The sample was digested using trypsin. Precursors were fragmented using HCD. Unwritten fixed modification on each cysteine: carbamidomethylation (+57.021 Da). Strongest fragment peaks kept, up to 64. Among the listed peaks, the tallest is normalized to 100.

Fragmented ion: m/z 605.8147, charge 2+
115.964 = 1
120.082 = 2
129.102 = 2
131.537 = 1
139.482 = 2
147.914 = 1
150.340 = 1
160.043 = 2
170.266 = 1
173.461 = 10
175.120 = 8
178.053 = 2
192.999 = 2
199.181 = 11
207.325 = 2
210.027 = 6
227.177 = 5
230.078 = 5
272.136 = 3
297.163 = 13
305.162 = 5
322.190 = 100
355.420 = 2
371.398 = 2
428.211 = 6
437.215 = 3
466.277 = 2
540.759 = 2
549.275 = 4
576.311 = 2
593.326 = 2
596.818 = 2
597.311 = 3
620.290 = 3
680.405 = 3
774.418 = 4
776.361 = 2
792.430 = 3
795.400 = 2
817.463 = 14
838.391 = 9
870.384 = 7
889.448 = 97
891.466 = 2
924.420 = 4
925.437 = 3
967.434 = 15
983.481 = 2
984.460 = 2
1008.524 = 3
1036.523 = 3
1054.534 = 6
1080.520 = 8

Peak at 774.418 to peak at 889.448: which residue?
Subtraction gives 115.030, which matches the residue mass of aspartate (D) (115.027).

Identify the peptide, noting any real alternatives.
ILEFDRDFR, 99%

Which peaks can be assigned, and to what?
{"120.082": "Imm-F", "175.120": "y1+", "199.181": "a2+", "227.177": "b2+", "272.136": "internal-DR", "297.163": "y4++", "305.162": "y2-NH3+", "322.190": "y2+", "428.211": "y6++", "437.215": "y3+", "540.759": "y8-NH3++", "549.275": "y8++", "596.818": "precursor-H2O++", "597.311": "precursor-NH3++", "774.418": "b6+", "838.391": "y6-NH3+", "889.448": "b7+", "967.434": "y7-NH3+", "984.460": "y7+", "1008.524": "a8+", "1036.523": "b8+", "1080.520": "y8-NH3+"}

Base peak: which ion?
The peak at m/z 322.190 comes from y2+, that is, the last 2 residues (FR), charge 1+.

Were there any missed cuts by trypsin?
Missed cleavage count: 1; located after R6.

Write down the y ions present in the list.
y1, y2, y3, y4, y6, y7 and y8.

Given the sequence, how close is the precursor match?
The calculated m/z comes out at 605.8144, for an error of +0.5 ppm.